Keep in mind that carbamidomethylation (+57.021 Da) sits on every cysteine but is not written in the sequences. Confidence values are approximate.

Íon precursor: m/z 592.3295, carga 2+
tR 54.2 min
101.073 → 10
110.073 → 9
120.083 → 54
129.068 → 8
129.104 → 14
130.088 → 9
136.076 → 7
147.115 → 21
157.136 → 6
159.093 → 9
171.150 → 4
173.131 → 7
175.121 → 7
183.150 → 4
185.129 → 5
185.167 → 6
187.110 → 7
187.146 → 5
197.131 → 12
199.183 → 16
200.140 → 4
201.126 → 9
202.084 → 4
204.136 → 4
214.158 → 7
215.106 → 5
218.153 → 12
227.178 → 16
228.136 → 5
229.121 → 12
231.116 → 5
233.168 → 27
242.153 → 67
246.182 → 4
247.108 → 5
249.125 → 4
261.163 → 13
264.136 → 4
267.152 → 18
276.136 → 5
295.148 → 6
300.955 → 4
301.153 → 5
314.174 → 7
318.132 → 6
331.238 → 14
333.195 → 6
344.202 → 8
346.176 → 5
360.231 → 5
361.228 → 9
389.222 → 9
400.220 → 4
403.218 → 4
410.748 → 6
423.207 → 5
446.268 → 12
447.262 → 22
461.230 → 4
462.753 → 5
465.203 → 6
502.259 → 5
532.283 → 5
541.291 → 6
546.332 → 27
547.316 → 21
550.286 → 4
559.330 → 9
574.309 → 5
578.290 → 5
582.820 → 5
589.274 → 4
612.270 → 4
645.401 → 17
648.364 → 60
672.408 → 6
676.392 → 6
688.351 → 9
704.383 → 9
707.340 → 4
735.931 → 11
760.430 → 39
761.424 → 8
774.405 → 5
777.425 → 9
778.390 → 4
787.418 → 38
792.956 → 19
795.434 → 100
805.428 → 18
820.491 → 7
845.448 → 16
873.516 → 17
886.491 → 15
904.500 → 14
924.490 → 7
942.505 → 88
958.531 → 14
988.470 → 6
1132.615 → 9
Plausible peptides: {"GAIFFTTDLAK": "almost certain"}
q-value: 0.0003; Organism: Carnobacterium maltaromaticum; Order not fixed by the main ion series: G1-A2
Identified fragments: 795.434 y(7), 942.505 y(8), 242.153 b(3), 648.364 y(6), 120.083 Imm-F, 233.168 int. IF-CO, 147.115 y(1), 547.316 y(5), 267.152 int. FF-CO, 331.238 y(3), 129.104 y(1)-H2O, 261.163 int. IF, 446.268 y(4), 218.153 y(2), 229.121 int. DL, 101.073 a(2), 389.222 b(4), 777.425 y(7)-H2O, 130.088 y(1)-NH3, 201.126 y(2)-NH3, 361.228 a(4), 129.068 b(2), 924.490 y(8)-H2O, 214.158 a(3), 465.203 int. FTTD, 318.132 int. TTD, 157.136 int. AI-CO, 295.148 int. FF, 462.753 y(8)-H2O++, 231.116 int. FT-H2O, 185.129 int. AI, 200.140 y(2)-H2O, 249.125 int. FT

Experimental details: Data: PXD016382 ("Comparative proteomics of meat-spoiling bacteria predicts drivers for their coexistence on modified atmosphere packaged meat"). Protease: trypsin. Peptides were fragmented with HCD and the spectra were recorded on Q Exactive HF-X.